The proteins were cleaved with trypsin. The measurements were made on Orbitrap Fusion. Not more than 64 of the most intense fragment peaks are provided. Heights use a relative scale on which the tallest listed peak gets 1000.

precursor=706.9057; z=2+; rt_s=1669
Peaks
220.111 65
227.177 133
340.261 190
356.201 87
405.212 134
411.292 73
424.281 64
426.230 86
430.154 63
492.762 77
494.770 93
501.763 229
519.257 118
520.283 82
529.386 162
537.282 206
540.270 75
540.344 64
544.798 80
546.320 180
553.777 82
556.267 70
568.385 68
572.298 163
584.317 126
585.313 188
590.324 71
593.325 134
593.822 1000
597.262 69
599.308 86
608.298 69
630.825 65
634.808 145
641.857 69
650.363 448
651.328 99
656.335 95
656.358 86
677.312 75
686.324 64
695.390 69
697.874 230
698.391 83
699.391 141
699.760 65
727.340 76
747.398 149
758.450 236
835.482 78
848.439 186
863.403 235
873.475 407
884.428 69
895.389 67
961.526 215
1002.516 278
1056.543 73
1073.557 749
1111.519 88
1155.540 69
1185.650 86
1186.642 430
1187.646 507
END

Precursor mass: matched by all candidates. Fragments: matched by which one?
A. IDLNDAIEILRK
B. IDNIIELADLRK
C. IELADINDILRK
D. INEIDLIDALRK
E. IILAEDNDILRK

E: IILAEDNDILRK.

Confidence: secure, 99%
Identified fragments: 529.386 y4+, 758.450 y6+, 873.475 y7+, 1002.516 y8+, 501.763 y8++, 1073.557 y9+, 537.282 y9++, 1186.642 y10+, 593.822 y10++, 650.363 y11++, 227.177 b2+, 340.261 b3+, 411.292 b4+, 540.344 b5+, 884.428 b8+, 492.762 y8-H2O++, 1056.543 y9-NH3+, 585.313 y10-NH3++, 641.857 y11-NH3++, 698.391 parent-NH3++, 430.154 AEDN internal, 1187.646 y10+ iso1